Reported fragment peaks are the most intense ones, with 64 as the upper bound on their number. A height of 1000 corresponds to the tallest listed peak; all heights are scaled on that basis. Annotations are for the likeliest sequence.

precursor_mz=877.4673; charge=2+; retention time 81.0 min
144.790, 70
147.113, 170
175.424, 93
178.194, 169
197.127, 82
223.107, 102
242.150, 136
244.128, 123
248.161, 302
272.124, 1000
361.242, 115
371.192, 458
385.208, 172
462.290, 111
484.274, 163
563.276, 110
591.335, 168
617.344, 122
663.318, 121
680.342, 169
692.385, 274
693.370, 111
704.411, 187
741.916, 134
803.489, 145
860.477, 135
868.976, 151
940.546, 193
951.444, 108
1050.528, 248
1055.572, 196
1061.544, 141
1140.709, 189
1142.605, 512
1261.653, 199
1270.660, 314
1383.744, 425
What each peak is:
y1+ 147.113
y2+ 248.161
y3+ 361.242
y4+ 462.290
y5+ 591.335
y6+ 704.411
y7+ 803.489
y8+ 940.546
y9+ 1055.572
y10+ 1142.605
y11+ 1270.660
y12+ 1383.744
y12++ 692.385
y13++ 741.916
b3+ 272.124
b4+ 371.192
b5+ 484.274
b9+ 951.444
b10+ 1050.528
a3+ 244.128
int. LQ 242.150
Likeliest peptide: GDVVLQSDHVIETLTK
Estimated confidence: firm, 99%
PTMs: none
Theoretical neutral mass: 1752.9258 Da
Precursor mass error: -3.3 ppm
Matched intensity: 72%
Cleavages seen: 13 of 15
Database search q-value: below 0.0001
Species: Homo sapiens
Measured neutral mass: 1752.920 Da
Order taken from the database: G1-V3

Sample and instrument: Species sampled: Homo sapiens. Label-free quantitative proteomics of organelle (mitochondria)-enriched fractions of retinal pigment epithelium from human donor eyes, comparing donors without AMD (Minnesota Grading System stage 1) with donors with early AMD (stage 2). The aim is to find dysregulation of the RPE mitochondrial proteome during the transition from healthy aging to early AMD. The proteins underwent trypsin digestion. Analysis was carried out on Orbitrap Fusion Lumos.